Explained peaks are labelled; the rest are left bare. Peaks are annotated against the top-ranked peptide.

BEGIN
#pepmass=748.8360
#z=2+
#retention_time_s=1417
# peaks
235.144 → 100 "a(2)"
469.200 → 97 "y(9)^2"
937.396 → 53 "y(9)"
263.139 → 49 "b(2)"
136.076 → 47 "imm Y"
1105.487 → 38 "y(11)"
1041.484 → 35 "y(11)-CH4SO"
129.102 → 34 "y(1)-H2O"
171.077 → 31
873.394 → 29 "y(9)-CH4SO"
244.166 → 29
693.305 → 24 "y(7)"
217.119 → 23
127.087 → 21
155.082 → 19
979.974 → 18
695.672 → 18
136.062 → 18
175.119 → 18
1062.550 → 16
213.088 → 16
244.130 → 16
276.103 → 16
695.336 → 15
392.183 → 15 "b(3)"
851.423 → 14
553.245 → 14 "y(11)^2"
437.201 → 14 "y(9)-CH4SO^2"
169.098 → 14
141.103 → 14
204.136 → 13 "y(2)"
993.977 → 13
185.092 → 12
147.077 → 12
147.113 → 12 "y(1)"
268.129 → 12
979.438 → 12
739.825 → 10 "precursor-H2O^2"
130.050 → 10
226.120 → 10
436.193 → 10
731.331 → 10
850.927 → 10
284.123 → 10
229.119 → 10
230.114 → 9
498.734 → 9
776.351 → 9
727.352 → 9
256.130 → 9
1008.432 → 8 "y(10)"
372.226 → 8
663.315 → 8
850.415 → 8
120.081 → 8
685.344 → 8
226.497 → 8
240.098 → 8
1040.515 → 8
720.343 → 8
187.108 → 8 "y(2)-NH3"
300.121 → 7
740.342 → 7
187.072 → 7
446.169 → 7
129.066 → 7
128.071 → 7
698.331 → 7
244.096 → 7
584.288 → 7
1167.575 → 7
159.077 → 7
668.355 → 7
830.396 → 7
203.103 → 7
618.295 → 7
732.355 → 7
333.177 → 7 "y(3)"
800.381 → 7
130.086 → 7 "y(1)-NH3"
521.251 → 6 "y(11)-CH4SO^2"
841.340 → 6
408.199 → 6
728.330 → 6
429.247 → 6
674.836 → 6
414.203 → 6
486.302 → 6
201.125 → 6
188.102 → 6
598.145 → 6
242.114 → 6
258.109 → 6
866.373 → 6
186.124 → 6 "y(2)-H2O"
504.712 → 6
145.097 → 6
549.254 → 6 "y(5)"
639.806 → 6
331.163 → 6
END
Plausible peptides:
1. YVEPAPM[Oxidation]GSSEEGK (prob. 99%)
Monoisotopic mass: 1495.6501 Da | Error: +4.9 ppm | Bond coverage: 9 of 13 | From protein: Phosphate transporter (Pho88) (PHO88, A0ABP0BQ10) | Protein positions: 71-84 | Order not shown by the fragments: Y1-V2, P6-M7, G8-S9, S10-E11

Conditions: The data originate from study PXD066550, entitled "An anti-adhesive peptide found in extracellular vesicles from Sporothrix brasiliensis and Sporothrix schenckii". The sample analysed here came from Sporothrix sp. Cleaved with trypsin. Fragment spectra were generated by HCD and measured on Orbitrap Exploris 480.